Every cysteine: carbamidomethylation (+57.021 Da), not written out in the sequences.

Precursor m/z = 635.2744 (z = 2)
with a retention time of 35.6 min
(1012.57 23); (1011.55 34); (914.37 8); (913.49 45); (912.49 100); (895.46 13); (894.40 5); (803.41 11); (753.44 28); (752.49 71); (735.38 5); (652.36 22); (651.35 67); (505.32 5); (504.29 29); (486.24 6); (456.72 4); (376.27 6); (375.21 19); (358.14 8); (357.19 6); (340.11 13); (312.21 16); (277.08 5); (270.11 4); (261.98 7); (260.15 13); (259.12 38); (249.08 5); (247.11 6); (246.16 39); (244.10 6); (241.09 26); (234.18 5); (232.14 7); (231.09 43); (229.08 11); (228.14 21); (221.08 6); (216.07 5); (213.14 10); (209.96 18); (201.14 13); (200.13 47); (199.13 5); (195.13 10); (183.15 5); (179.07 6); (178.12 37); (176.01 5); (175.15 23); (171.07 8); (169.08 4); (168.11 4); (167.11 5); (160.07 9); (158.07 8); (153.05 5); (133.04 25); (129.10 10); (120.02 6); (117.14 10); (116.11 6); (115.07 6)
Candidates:
1. EEVCTFEEAR [0.99]
Error: -0.1 ppm
Intensity explained: 66%
Backbone bonds with an ion: 8 of 9
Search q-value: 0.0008
Measured neutral mass: 1268.534 Da
Order taken from the database: none
Annotated peaks:
(1012.57 23) [y8 iso1]; (1011.55 34) [y8]; (914.37 8) [unknown]; (913.49 45) [y7 iso1]; (912.49 100) [y7]; (895.46 13) [b7]; (894.40 5) [y7-H2O]; (803.41 11) [unknown]; (753.44 28) [y6 iso1]; (752.49 71) [y6]; (735.38 5) [y6-NH3]; (652.36 22) [y5 iso1]; (651.35 67) [y5]; (505.32 5) [y4 iso1]; (504.29 29) [y4]; (486.24 6) [y4-H2O]; (456.72 4) [y7^2]; (376.27 6) [y3 iso1]; (375.21 19) [y3]; (358.14 8) [unknown]; (357.19 6) [y3-H2O]; (340.11 13) [b3-H2O]; (312.21 16) [unknown]; (277.08 5) [unknown]; (270.11 4) [unknown]; (261.98 7) [unknown]; (260.15 13) [unknown]; (259.12 38) [b2]; (249.08 5) [unknown]; (247.11 6) [unknown]; (246.16 39) [y2]; (244.10 6) [unknown]; (241.09 26) [b2-H2O]; (234.18 5) [unknown]; (232.14 7) [unknown]; (231.09 43) [a2]; (229.08 11) [unknown]; (228.14 21) [y2-H2O]; (221.08 6) [unknown]; (216.07 5) [unknown]; (213.14 10) [unknown]; (209.96 18) [unknown]; (201.14 13) [unknown]; (200.13 47) [unknown]; (199.13 5) [unknown]; (195.13 10) [unknown]; (183.15 5) [unknown]; (179.07 6) [unknown]; (178.12 37) [unknown]; (176.01 5) [unknown]; (175.15 23) [y1]; (171.07 8) [unknown]; (169.08 4) [unknown]; (168.11 4) [unknown]; (167.11 5) [unknown]; (160.07 9) [unknown]; (158.07 8) [y1-NH3]; (153.05 5) [unknown]; (133.04 25) [unknown]; (129.10 10) [unknown]; (120.02 6) [Imm-F]; (117.14 10) [unknown]; (116.11 6) [unknown]; (115.07 6) [unknown]

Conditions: Proteolysis was carried out with trypsin. Tandem mass spectra were obtained by HCD. The fragment scans are low resolution (about ±0.5 m/z).